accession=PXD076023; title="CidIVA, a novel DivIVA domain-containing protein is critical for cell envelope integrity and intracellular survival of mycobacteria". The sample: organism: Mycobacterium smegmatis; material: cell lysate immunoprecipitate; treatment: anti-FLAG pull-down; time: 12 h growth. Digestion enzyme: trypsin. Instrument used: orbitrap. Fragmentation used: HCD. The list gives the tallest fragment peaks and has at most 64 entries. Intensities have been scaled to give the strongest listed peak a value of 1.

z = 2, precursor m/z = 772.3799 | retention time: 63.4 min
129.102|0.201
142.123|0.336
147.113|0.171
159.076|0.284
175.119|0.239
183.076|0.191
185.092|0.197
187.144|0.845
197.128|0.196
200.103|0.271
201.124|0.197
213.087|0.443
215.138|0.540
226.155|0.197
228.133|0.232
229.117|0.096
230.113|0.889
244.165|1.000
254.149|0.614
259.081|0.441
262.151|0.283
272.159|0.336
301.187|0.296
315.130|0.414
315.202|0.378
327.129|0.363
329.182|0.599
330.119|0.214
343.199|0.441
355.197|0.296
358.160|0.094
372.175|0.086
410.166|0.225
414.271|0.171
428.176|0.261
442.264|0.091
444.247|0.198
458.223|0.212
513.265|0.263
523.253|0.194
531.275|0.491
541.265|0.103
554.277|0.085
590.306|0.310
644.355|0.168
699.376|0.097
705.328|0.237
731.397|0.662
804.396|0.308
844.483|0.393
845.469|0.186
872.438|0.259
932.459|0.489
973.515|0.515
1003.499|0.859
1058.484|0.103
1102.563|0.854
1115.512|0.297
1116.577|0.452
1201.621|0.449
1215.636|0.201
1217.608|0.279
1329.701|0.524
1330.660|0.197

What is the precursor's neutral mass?
1542.745 Da, obtained as 2 × (m/z − 1.00728).

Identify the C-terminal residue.
Arginine (R)

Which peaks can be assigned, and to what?
175.12: y1; 590.31: y5; 705.33: y6; 804.40: y7; 932.46: y8; 1003.50: y9; 1116.58: y10; 213.09: b2; 327.13: b3; 428.18: b4; 541.27: b5; 458.22: y8-17(2+); 410.17: b4-18; 523.25: b5-18; 185.09: a2; 513.27: a5; 329.18: int. NTL

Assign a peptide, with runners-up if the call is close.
{"PDNTLAQVDALC(cam)AR": "99%"}

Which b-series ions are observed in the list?
b2, b3, b4 and b5.